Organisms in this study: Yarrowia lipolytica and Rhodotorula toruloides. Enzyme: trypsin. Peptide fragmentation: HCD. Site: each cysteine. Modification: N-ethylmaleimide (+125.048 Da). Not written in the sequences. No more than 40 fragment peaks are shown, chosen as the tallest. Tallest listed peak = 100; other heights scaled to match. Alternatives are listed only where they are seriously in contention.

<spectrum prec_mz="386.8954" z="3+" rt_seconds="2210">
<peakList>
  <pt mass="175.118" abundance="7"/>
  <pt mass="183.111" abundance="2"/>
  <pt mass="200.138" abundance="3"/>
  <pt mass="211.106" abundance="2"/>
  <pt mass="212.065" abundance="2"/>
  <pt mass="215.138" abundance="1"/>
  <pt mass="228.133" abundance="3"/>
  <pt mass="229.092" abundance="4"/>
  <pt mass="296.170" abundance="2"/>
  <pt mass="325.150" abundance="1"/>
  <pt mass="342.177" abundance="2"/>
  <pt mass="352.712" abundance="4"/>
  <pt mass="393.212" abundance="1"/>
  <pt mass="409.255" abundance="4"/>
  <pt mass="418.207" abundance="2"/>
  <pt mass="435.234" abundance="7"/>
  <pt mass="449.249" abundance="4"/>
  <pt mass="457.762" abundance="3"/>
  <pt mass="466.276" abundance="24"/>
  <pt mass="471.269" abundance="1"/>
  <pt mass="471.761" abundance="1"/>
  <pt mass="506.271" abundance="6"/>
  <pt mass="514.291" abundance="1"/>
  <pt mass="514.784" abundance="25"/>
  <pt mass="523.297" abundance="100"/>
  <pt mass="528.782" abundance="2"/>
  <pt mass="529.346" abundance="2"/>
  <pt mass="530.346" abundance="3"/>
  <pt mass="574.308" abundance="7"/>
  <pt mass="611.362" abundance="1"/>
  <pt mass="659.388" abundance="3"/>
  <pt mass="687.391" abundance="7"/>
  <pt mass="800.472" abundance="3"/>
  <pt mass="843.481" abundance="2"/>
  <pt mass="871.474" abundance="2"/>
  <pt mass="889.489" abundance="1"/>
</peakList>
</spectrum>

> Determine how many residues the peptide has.
Residue count: 9.

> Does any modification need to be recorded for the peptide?
No.

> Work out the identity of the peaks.
- y1+, 175.12
- y3+, 435.23
- y4++, 296.17
- y5++, 352.71
- y6++, 409.26
- y7++, 466.28
- y8++, 523.30
- b2+, 228.13
- b3+, 342.18
- y3-NH3+, 418.21
- y4-NH3+, 574.31
- y5-NH3+, 687.39
- y6-NH3+, 800.47
- y7-NH3++, 457.76
- y8-NH3++, 514.78
- b2-NH3+, 211.11
- b3-NH3+, 325.15
- a2+, 200.14
- internal NN, 229.09

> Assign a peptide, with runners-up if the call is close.
INNLIRPYR (confident, 99%)

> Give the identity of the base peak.
Peak m/z 523.297 -> y8++: the last 8 residues (NNLIRPYR), charge 2+.